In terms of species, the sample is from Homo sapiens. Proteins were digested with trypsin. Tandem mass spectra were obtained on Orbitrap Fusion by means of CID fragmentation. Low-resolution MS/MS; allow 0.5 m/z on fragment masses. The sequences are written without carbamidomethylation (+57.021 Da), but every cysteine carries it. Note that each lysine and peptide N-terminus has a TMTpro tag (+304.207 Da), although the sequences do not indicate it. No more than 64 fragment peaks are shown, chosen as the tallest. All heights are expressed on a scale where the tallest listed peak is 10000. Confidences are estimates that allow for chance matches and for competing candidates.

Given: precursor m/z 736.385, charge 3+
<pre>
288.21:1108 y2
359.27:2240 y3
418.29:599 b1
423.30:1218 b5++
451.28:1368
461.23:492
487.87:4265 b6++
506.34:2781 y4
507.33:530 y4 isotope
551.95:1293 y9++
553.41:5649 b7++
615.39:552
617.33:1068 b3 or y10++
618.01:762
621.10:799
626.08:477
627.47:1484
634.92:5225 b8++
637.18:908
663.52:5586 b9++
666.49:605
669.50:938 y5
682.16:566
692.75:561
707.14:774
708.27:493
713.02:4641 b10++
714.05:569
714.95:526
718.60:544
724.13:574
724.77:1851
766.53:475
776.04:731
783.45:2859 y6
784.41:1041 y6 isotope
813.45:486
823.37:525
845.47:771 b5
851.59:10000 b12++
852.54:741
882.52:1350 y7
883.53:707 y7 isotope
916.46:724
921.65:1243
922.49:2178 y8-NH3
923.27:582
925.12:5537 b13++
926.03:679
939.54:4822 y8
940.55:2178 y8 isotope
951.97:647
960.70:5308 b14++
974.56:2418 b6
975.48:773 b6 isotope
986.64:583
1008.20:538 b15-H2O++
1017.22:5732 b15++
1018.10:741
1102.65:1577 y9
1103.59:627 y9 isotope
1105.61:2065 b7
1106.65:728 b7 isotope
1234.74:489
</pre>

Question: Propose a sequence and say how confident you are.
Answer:
  IAQDLEMYGVNYFAIR: high, 99%

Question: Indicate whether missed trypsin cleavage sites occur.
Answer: Zero missed sites.

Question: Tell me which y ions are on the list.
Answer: y2, y3, y4, y5, y6, y7, y8 and y9.

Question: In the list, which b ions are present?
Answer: b1, b5, b6, b7, b8, b9, b10, b12, b13, b14 and b15.

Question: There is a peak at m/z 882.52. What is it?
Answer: At m/z 882.52 the ion is y7, which denotes the last 7 residues (VNYFAIR), charge 1+.